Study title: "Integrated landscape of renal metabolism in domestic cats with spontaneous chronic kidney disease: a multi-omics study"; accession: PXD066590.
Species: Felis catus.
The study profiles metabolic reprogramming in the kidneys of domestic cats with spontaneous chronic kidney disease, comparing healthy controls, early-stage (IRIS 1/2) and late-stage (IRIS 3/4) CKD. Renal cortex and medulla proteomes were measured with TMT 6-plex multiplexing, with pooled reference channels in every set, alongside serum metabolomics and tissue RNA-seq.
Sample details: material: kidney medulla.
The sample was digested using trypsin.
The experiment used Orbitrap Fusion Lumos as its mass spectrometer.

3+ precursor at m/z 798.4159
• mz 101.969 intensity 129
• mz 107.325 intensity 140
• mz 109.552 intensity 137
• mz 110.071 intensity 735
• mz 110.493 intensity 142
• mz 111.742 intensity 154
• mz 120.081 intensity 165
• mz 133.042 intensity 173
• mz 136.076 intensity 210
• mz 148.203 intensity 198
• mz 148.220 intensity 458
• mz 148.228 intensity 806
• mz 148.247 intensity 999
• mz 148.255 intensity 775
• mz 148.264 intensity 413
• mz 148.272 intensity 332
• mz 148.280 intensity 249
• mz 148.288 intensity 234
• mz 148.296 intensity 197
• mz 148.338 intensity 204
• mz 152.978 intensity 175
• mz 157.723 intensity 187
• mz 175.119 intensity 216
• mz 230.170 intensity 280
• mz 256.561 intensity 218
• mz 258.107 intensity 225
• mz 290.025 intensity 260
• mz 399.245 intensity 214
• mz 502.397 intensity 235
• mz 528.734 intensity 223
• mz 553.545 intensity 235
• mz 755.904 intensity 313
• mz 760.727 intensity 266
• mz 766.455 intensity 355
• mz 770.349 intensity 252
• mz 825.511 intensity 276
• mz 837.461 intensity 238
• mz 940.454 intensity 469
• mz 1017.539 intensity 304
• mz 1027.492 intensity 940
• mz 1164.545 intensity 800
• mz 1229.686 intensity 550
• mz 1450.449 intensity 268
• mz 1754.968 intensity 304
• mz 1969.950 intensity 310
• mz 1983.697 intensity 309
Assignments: 175.12 = y1 +R, 770.35 = y6, 940.45 = y8 +GL, 1027.49 = y9 +S, 1164.55 = y10 +H, 1017.54 = b8, 1229.69 = b10 +IV, 755.90 = b13++ +HSG, 110.07 = imm(H), 136.08 = imm(Y), 230.17 = tag ion
What it could be:
1. ISGASEK[TMT6plex]DIVHSGLAYTMER, highly likely, 90%
Monoisotopic mass: 2392.2259 Da
Intensity explained: 33%
Bond coverage: 7 of 19
Protein match: Glutamate dehydrogenase 1, mitochondrial (GLUD1, A0ABI7WMV6)
Location: 504-523
Organism: Felis catus
Precursor neutral mass: 2392.226 Da
Order not shown by the fragments: I1-D8, I9-V10, A15-E19